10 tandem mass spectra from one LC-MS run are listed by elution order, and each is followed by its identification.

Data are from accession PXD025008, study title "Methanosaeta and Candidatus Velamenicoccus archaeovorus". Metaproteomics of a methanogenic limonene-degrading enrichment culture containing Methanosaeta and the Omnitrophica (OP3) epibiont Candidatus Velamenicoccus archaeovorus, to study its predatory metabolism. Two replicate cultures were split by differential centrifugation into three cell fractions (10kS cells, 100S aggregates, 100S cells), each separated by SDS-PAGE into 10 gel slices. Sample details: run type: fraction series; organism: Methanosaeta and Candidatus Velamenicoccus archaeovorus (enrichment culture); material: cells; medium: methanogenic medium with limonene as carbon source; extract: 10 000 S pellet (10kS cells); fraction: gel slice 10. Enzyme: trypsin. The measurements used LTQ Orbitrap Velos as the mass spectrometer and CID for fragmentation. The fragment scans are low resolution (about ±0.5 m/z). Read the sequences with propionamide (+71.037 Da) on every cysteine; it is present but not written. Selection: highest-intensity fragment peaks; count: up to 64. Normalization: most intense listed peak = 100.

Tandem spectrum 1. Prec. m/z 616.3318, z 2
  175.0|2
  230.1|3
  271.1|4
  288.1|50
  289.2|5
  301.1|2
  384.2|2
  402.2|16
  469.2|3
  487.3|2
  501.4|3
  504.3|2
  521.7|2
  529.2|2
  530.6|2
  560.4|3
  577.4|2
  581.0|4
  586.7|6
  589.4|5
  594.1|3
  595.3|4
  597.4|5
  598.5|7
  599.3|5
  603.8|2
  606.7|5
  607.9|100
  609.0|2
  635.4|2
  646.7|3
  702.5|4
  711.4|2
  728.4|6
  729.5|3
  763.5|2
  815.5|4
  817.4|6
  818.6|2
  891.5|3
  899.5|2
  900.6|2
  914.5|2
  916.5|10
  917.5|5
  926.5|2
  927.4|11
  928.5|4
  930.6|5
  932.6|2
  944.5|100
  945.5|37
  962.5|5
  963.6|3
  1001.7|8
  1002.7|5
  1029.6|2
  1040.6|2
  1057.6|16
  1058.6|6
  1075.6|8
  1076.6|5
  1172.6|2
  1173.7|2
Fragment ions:
mz,ion
175.0,y1+ +R
288.1,y2+ +I
504.3,y4+ +SE
635.4,y5+ +M
891.5,y7+ +QQ
962.5,y8+ +A
1075.6,y9+ +L
469.2,b4+
597.4,b5+ +Q
728.4,b6+ +M
815.5,b7+ +S
944.5,b8+ +E
1057.6,b9+ +I
271.1,y2-NH3+
487.3,y4-NH3+
711.4,b6-NH3+
926.5,b8-H2O+
927.4,b8-NH3+
916.5,a8+
1029.6,a9+
729.5,b6+ 13C
928.5,b8-NH3+ 13C
945.5,b8+ 13C
963.6,y8+ 13C
1076.6,y9+ 13C
Match: RLAQQMSEIR - 0.99

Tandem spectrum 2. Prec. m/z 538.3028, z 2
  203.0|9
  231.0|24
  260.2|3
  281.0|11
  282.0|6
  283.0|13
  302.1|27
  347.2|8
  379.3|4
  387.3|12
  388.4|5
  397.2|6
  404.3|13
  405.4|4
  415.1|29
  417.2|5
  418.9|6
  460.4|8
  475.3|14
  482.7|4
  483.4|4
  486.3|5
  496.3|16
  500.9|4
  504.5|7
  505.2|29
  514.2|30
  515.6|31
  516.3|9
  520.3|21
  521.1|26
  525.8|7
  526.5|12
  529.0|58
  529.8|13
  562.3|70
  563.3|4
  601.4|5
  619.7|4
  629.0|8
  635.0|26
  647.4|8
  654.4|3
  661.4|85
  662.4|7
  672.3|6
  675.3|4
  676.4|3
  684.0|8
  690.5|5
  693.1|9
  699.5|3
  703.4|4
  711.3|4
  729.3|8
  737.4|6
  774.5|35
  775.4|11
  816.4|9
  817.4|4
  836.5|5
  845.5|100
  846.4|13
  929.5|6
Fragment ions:
mz,ion
260.2,y2+ +LK
347.2,y3+ +S
404.3,y4+ +G
475.3,y5+ +A
562.3,y6+ +S
661.4,y7+ +V
774.5,y8+ +L
845.5,y9+ +A
231.0,b2+ +TE
302.1,b3+ +A
415.1,b4+ +L
514.2,b5+ +V
601.4,b6+ +S
672.3,b7+ +A
729.3,b8+ +G
816.4,b9+ +S
929.5,b10+ +L
397.2,b4-H2O+
496.3,b5-H2O+
654.4,b7-H2O+
711.3,b8-H2O+
203.0,a2+
486.3,a5+
387.3,a4+ or y4-NH3+
529.0,parent-H2O++
405.4,y4+ 13C
563.3,y6+ 13C
662.4,y7+ 13C
775.4,y8+ 13C
817.4,b9+ 13C
846.4,y9+ 13C
Match: TEALVSAGSLK - 0.99

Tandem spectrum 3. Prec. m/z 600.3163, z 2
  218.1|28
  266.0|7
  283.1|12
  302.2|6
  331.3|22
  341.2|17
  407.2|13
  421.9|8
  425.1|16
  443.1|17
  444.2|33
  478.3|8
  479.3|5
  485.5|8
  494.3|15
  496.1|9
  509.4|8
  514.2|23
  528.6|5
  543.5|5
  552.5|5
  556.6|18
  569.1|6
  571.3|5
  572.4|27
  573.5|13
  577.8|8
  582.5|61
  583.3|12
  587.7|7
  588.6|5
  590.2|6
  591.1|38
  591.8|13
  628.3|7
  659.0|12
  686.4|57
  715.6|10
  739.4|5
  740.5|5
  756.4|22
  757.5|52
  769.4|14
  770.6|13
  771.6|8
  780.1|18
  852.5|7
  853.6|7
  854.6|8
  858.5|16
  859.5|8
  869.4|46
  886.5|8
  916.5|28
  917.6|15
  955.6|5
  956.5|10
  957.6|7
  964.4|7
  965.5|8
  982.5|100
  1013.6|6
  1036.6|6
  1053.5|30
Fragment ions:
mz,ion
218.1,y2+ +AK
331.3,y3+ +I
572.4,y5+ +QL
686.4,y6+ +N
757.5,y7+ +A
886.5,y8+ +E
494.3,y9++ +T
443.1,b4+
514.2,b5+ +A
628.3,b6+ +N
756.4,b7+ +Q
869.4,b8+ +L
982.5,b9+ +I
1053.5,b10+ +A
425.1,b4-H2O+
852.5,b8-NH3+
964.4,b9-H2O+
965.5,b9-NH3+
444.2,y4+ or y8++
591.1,parent-H2O++
573.5,y5+ 13C
Match: (pyro)-QTTEANQLIAK - 0.99

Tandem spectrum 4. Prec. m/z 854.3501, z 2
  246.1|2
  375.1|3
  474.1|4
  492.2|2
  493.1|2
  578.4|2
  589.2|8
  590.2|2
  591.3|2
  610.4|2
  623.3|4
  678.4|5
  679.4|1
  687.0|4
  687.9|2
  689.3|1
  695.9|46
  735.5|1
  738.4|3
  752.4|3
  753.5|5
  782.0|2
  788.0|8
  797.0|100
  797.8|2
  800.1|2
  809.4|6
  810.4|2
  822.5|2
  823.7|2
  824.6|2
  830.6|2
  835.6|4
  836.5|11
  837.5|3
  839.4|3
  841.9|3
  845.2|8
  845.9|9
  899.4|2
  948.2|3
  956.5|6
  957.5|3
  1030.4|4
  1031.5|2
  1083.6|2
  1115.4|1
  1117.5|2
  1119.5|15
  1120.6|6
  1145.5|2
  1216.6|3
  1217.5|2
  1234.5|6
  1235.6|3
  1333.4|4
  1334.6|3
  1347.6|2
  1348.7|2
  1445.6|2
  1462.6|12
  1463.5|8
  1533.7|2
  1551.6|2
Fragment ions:
mz,ion
246.1,y2+ +AR
375.1,y3+ +E
591.3,y5+ +SE
678.4,y6+ +S
809.4,y7+ +M
956.5,y8+ +F
1119.5,y9+ +Y
1234.5,y10+ +D
695.9,y11++ +R
753.5,y12++ +D
797.0,y13++ +S
474.1,b4+
589.2,b5+ +D
899.4,b7+ +YF
1030.4,b8+ +M
1117.5,b9+ +S
1333.4,b11+ +SE
1462.6,b12+ +E
1533.7,b13+ +A
1216.6,y10-H2O+
1445.6,b12-NH3+
845.2,parent-H2O++
590.2,b5+ 13C
679.4,y6+ 13C
810.4,y7+ 13C
957.5,y8+ 13C
1031.5,b8+ 13C
1120.6,y9+ 13C
1235.6,y10+ 13C
1334.6,b11+ 13C
1463.5,b12+ 13C
Match: DSDRDYFMSSEEAR - 0.99

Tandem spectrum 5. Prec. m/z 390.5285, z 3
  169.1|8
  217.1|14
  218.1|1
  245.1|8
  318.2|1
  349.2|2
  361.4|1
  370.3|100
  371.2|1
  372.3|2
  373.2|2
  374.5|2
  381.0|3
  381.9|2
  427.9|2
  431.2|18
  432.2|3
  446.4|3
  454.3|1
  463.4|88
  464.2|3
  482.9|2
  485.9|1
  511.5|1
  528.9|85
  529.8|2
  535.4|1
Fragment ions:
mz,ion
370.3,y6++
427.9,y7++ +D
463.4,y8++ +A
528.9,y9++ +M
245.1,b2+ +IM
431.2,b4+ +AD
217.1,a2+
432.2,b4+ 13C
Match: IMADFKDAMK - 0.99

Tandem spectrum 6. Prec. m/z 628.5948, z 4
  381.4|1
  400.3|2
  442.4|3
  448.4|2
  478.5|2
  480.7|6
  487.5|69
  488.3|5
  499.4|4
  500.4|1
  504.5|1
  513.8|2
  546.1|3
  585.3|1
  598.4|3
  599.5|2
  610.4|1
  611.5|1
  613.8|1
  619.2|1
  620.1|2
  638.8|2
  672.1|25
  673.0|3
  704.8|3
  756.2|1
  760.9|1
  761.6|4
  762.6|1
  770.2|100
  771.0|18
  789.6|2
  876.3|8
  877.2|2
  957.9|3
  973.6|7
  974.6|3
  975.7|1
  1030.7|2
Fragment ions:
mz,ion
499.4,y5+
598.4,y6+ +V
973.6,y9+ +PDY
487.5,y9++
672.1,b13++
770.2,b15++ +PV
876.3,y17++ or b17++
500.4,y5+ 13C
599.5,y6+ 13C
974.6,y9+ 13C
Match: FLEKGEGRPAVSAPVPDYVVPGVK - 0.90

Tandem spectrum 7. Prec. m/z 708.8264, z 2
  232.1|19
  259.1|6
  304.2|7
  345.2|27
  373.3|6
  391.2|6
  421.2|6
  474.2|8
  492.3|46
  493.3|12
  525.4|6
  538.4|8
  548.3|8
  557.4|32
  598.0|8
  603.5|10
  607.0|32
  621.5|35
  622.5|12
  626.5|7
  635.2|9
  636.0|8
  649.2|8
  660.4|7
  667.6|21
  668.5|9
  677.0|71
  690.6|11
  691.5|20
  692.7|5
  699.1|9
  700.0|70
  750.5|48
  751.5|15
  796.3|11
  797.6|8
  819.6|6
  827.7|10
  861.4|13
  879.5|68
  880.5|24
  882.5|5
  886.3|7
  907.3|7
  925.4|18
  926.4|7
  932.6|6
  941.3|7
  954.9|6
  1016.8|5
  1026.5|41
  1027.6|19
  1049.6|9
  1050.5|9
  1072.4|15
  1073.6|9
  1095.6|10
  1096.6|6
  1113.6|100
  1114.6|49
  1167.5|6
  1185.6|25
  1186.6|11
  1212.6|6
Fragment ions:
mz,ion
232.1,y2+ +GR
345.2,y3+ +L
492.3,y4+ +F
621.5,y5+ +E
750.5,y6+ +E
879.5,y7+ +E
1026.5,y8+ +M(ox)
1113.6,y9+ +S
557.4,y9++
1212.6,y10+ +V
607.0,y10++
304.2,b3+ +FGV
391.2,b4+ +S
538.4,b5+ +M(ox)
796.3,b7+ +EE
925.4,b8+ +E
1072.4,b9+ +F
1185.6,b10+ +L
603.5,y5-H2O+
861.4,y7-H2O+
1095.6,y9-H2O+
548.3,y9-H2O++
598.0,y10-H2O++
373.3,b4-H2O+
649.2,b6-H2O+
907.3,b8-H2O+
1167.5,b10-H2O+
700.0,parent-H2O++
493.3,y4+ 13C
622.5,y5+ 13C
751.5,y6+ 13C
880.5,y7+ 13C
926.4,b8+ 13C
1027.6,y8+ 13C
1114.6,y9+ 13C
1186.6,b10+ 13C
Match: FGVSM(ox)EEEFLGR - 0.99

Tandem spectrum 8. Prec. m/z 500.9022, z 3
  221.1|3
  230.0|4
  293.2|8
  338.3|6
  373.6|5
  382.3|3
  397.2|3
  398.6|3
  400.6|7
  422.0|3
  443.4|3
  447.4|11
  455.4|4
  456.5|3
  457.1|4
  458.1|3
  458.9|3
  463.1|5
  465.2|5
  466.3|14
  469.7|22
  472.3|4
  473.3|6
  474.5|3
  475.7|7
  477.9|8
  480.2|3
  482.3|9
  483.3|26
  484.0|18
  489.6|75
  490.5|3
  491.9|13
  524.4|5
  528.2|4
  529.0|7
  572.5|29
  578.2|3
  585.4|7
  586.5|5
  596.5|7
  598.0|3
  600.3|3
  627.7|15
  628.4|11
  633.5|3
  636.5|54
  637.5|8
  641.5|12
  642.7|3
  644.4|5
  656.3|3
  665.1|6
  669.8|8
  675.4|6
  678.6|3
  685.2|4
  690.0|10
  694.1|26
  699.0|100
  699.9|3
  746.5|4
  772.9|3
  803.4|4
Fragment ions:
mz,ion
397.2,y3+ +HLK
675.4,y5+ +FM
746.5,y6+ +A
447.4,y7++ +F
572.5,y9++ +SY
636.5,y10++ +Q
694.1,y11++ +D
230.0,b2+ +ND
Match: NDQSYFAFMHLK - 0.99

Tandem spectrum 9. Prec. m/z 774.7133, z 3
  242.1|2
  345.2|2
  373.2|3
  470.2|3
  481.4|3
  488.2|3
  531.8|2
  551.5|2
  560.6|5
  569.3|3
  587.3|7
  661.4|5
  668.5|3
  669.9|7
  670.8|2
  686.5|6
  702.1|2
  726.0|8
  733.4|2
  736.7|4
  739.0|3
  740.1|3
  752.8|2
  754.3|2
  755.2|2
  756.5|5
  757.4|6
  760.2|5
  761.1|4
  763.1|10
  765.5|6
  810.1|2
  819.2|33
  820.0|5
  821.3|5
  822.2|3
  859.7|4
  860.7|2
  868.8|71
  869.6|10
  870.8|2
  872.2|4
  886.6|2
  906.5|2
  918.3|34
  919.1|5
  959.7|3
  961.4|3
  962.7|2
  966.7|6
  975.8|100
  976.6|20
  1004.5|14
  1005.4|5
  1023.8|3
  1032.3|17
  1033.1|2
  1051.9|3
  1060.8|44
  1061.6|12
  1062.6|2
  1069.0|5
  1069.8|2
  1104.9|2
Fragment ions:
mz,ion
961.4,y8+
661.4,y12++
726.0,y13++ +E
819.2,y15++ +VS
868.8,y16++ +V
918.3,y17++ +V
975.8,y18++ +D
1032.3,y19++ +L
1060.8,y20++ +G
373.2,b4+
488.2,b5+ +D
587.3,b6+ +V
686.5,b7+ +V
242.1,b3-H2O+
470.2,b5-H2O+
569.3,b6-H2O+
Match: DSGLDVVVSEMAGTPNFEQAKK - 0.99

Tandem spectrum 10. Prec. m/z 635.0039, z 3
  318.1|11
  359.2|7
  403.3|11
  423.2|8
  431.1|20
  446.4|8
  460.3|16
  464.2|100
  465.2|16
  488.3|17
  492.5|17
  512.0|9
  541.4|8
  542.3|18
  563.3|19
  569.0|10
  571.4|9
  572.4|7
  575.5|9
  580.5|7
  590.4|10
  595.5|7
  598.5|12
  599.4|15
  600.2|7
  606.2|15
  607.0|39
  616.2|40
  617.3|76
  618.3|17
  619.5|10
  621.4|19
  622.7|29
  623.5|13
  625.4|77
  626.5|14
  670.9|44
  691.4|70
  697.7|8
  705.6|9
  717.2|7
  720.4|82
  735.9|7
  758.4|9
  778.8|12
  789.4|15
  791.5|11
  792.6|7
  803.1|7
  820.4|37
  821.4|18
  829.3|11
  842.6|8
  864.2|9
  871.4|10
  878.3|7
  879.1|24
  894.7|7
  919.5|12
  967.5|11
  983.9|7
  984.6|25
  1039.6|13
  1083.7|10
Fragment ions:
mz,ion
464.2,y4+
563.3,y5+ +V
691.4,y7+ +GA
820.4,y8+ +E
919.5,y9+ +V
460.3,y9++
758.4,b7+
871.4,b8+ +L
984.6,b9+ +I
1083.7,b10+ +V
542.3,b10++
607.0,b11++ +E
670.9,b13++ +GA
720.4,b14++ +V
879.1,b17++ +PGY
446.4,y4-H2O+
465.2,y4+ 13C
821.4,y8+ 13C
Match: VDLANNMLIVEGAVPGYK - 0.90